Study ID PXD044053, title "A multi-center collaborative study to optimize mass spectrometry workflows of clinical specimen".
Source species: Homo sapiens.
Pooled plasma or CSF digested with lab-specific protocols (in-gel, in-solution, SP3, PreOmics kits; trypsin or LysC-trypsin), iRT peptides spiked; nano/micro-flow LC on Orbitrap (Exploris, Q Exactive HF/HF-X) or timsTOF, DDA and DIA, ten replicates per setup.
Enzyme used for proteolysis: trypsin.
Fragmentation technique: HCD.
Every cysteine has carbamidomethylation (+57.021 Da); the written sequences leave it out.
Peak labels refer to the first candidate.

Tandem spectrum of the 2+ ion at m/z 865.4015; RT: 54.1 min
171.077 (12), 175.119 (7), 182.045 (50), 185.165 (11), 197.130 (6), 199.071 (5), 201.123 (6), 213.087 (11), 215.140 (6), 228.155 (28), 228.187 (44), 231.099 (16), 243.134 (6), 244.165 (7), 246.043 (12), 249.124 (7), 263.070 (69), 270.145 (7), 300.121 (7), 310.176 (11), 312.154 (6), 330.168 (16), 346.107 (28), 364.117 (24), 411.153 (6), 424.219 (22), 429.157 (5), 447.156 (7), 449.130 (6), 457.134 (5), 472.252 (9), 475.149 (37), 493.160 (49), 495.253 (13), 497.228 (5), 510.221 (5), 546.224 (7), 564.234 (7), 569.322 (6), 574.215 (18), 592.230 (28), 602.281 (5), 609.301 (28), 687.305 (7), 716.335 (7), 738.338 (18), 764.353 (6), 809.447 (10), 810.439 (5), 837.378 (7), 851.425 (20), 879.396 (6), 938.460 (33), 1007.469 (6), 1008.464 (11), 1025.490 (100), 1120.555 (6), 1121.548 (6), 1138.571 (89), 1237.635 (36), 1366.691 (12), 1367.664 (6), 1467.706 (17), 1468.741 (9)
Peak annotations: 310.176 y2 +YK; 424.219 y3 +N; 495.253 y4 +A; 609.301 y5 +N; 738.338 y6 +E; 851.425 y7 +L; 938.460 y8 +S; 1025.490 y9 +S; 1138.571 y10 +I; 1237.635 y11 +V; 1366.691 y12 +E; 263.070 b2 +DM(ox); 364.117 b3 +T; 493.160 b4 +E; 592.230 b5 +V; 1007.469 y9-H2O; 1008.464 y9-NH3; 1120.555 y10-H2O; 1121.548 y10-NH3; 199.071 b2-CH4SO; 300.121 b3-CH4SO; 346.107 b3-H2O; 475.149 b4-H2O; 574.215 b5-H2O; 687.305 b6-H2O; 564.234 a5; 201.123 int. IS; 213.087 int. TE-H2O; 215.140 int. LE-CO; 231.099 int. TE; 243.134 int. LE; 312.154 int. TEV-H2O; 330.168 int. TEV
Best hit: DM(ox)TEVISSLENANYK (high, 99%)
Molecular formula: C72H116N18O29S | Calculated mass: 1728.7876 Da | Mass error: +0.5 ppm | Bonds covered: 12 of 14 | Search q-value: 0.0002 | From protein: Complement C2 (C2, P06681)